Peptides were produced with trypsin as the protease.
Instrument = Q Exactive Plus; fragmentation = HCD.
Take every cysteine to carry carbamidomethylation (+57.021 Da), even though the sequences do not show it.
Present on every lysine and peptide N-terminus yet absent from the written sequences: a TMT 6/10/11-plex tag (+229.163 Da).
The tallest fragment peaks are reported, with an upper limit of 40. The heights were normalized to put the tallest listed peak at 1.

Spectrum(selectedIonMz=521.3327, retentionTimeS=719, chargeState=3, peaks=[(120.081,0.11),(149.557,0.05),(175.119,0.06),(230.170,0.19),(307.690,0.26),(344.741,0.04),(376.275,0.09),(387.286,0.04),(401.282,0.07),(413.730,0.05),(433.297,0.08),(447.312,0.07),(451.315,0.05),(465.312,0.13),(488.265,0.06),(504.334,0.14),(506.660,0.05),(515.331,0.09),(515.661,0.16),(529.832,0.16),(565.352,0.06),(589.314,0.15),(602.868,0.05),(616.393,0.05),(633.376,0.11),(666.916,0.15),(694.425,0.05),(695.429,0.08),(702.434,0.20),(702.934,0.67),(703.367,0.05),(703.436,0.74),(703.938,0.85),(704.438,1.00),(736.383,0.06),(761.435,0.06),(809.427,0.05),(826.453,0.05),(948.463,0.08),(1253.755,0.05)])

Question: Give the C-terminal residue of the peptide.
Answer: Lysine, written K.

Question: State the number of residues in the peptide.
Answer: Residue count: 8.

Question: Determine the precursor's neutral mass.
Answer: 1560.976 Da, where the mass equals 3 times (m/z − 1.00728).

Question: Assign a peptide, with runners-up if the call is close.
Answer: TKLQEAGK (secure)

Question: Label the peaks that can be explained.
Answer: 376.28 (y1) | 433.30 (y2) | 504.33 (y3) | 633.38 (y4) | 761.44 (y5) | 616.39 (y7^2) | 344.74 (b2^2) | 401.28 (b3^2) | 465.31 (b4^2) | 529.83 (b5^2) | 565.35 (b6^2) | 515.33 (precursor-H2O^3) | 515.66 (precursor-NH3^3) | 230.17 (cleaved tag)

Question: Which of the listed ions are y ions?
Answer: y1, y2, y3, y4, y5 and y7.

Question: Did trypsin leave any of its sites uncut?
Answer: Missed after K2; count 1.